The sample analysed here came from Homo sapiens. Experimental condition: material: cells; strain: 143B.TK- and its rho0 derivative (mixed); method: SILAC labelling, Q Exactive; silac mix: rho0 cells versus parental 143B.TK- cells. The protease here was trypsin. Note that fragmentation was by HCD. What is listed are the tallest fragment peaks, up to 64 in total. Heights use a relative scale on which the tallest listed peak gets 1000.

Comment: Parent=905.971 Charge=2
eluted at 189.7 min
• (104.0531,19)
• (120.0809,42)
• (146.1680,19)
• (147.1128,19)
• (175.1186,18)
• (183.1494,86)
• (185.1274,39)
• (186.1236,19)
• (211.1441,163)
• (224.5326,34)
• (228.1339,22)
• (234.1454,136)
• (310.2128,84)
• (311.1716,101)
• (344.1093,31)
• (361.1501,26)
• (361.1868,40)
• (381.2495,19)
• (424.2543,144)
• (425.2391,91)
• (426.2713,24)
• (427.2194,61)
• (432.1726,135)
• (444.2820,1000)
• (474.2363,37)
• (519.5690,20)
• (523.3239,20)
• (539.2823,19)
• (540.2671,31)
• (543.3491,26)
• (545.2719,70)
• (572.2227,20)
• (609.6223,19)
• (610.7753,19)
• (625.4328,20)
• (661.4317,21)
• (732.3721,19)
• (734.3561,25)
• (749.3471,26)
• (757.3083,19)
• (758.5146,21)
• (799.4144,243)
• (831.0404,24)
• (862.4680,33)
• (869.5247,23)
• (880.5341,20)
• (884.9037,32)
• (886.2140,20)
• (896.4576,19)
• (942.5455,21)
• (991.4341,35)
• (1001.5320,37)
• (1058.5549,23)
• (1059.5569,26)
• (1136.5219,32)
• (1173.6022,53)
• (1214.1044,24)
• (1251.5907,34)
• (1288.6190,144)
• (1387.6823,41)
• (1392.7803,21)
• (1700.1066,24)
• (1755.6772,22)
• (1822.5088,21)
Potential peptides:
* [Carbamyl]-GLPLVDDGGWNTVPISK: confident
Modifications: carbamylation on the N-terminus | Calculated monoisotopic mass: 1809.9261 Da | Bond coverage: 11 of 16 | Species: Homo sapiens | Observed mass: 1809.927 Da | Order not shown by the fragments: G1-L2, G9-T12, P14-I15
Explained peaks: y1 at 147.1128; y2 at 234.1454; y4 at 444.2820; y5 at 543.3491; y9 at 1001.5320; y10 at 1058.5549; y11 at 1173.6022; y12 at 1288.6190; y13 at 1387.6823; y15++ at 799.4144; b3 at 311.1716; b4 at 424.2543; b5 at 523.3239; y4-H2O at 426.2713; a2 at 186.1236; LP-CO internal at 183.1494; LP internal at 211.1441; PLV internal at 310.2128; PLVD internal at 425.2391; PLVDD internal at 540.2671; y10 isotope at 1059.5569